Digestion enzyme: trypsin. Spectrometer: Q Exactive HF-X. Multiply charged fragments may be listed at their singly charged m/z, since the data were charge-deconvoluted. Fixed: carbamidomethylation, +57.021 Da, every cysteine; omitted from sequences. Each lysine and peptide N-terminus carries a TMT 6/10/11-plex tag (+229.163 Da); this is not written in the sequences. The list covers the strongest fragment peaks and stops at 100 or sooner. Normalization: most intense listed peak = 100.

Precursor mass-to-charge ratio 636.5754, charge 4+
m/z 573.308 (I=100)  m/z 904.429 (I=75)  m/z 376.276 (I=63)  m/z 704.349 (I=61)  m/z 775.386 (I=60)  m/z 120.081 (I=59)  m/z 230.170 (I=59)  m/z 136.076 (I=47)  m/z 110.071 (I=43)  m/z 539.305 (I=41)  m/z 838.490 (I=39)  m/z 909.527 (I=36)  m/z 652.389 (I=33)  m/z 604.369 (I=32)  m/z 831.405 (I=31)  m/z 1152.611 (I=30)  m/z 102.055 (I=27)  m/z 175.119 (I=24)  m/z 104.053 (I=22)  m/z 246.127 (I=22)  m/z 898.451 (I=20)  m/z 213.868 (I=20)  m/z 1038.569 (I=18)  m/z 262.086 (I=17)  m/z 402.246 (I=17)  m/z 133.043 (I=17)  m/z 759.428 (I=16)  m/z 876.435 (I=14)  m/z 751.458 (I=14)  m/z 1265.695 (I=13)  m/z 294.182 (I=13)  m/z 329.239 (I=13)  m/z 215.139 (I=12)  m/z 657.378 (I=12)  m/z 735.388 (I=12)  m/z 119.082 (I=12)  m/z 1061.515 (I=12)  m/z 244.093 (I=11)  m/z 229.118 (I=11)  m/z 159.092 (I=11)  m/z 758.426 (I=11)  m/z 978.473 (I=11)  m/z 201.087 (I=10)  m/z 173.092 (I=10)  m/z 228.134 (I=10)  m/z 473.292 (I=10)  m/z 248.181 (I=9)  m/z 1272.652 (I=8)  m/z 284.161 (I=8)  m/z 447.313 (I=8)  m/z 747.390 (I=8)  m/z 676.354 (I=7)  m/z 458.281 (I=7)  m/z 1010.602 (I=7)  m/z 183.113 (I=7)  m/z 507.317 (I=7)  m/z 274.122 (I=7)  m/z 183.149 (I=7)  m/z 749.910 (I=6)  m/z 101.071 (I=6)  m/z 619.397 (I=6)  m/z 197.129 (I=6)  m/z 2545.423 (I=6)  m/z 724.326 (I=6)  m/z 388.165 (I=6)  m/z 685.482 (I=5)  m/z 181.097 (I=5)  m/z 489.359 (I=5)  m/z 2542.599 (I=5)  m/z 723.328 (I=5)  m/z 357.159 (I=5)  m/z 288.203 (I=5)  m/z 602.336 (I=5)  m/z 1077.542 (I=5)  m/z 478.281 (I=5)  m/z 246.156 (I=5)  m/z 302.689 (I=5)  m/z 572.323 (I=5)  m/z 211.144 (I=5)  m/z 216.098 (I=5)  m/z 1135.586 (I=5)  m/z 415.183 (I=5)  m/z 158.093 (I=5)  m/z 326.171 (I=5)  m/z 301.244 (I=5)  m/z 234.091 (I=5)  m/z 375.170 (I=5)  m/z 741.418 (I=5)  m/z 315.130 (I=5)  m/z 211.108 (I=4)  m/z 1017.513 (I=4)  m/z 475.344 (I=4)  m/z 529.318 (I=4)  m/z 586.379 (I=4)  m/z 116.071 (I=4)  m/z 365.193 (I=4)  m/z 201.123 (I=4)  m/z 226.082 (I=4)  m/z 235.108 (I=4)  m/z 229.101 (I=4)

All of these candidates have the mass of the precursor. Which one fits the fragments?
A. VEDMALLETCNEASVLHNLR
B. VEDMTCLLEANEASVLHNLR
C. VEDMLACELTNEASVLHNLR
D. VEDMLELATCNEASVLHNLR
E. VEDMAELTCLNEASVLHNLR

Choose E, VEDMAELTCLNEASVLHNLR. Matched fragment ions of the b and y series: 15 for A, 14 for B, 14 for C, 14 for D and 18 for E.

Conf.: very strong
Fragment ions: 175.119: y1+, 288.203: y2+, 402.246: y3+, 539.305: y4+, 652.389: y5+, 751.458: y6+, 838.490: y7+, 909.527: y8+, 1038.569: y9+, 1152.611: y10+, 1265.695: y11+, 329.239: b1+, 458.281: b2+, 573.308: b3+, 704.349: b4+, 775.386: b5+, 904.429: b6+, 1017.513: b7+, 158.093: y1-NH3+, 1135.586: y10-NH3+, 876.435: y15-NH3++, 301.244: a1+, 676.354: a4+, 747.390: a5+, 173.092: AE-CO internal, 197.129: LT-H2O internal, 201.087: AE internal, 215.139: LT internal, 216.098: NE-CO internal, 226.082: NE-H2O internal, 228.134: LN internal, 234.091: TC-CO internal, 244.093: NE internal, 246.127: CL-CO internal, 262.086: TC internal, 274.122: CL internal, 315.130: NEA internal, 357.159: LTC-H2O internal, 365.193: LHN internal, 375.170: LTC internal, 388.165: CLN internal, 102.055: immonium E, 104.053: immonium M, 110.071: immonium H, 133.043: immonium C(cam), 230.170: intact tag